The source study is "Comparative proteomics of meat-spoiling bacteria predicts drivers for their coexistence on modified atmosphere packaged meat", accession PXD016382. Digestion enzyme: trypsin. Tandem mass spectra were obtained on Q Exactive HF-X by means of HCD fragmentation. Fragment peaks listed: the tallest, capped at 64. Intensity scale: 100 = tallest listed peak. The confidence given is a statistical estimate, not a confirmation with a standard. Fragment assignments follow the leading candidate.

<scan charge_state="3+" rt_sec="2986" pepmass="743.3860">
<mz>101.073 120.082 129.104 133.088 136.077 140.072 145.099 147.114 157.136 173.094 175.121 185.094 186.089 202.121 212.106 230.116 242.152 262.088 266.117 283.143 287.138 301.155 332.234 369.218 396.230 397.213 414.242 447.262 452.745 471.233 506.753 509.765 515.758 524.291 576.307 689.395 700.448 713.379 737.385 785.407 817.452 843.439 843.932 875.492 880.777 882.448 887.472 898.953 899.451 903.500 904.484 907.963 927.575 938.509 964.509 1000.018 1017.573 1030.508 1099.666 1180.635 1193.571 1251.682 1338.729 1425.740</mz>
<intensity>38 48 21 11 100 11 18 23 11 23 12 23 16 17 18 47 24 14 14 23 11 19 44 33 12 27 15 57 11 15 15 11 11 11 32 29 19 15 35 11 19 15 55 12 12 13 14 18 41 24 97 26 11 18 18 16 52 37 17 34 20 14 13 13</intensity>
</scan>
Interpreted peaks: immonium Y = 136.08, y8 = 904.48, y4 = 447.26, y16^2+ = 843.93, y9 = 1017.57, immonium F = 120.08, b2 = 230.12, y3 = 332.23, y17-17^2+ = 899.45, a1 = 101.07, b11-18 = 1030.51, prec-18^3+ = 737.39, y10 = 1180.64, y5 = 576.31, y6 = 689.40, b4-17 = 397.21, y17^2+ = 907.96, LQ internal = 242.15, y1 = 147.11, b3-18 = 283.14, TA internal = 173.09, y1-18 = 129.10, b12-18 = 1193.57, y7 = 817.45, b3 = 301.16, y17-18^2+ = 898.95, TA-28 internal = 145.10, y18^2+ = 964.51, b2-18 = 212.11, a2 = 202.12, y19^2+ = 1000.02, QG internal = 186.09, y13^2+ = 713.38, b4 = 414.24, y11 = 1251.68, y13 = 1425.74, b4-18 = 396.23, b8-18 = 785.41, y8^2+ = 452.75, b5-18 = 524.29
Top hit: QTALQGGFSSAYLSQIEN(deam)GKK
Reliability: 99%
Modified residues: deamidation on N18; Chemical formula: C97H154N26O34; Mass error: +10.8 ppm; Cleavages seen: 15 of 20; Taxon: Leuconostoc gelidum; Precursor neutral mass: 2227.136 Da; Order not shown by the fragments: Q1-T2, G6-F8, G19-K20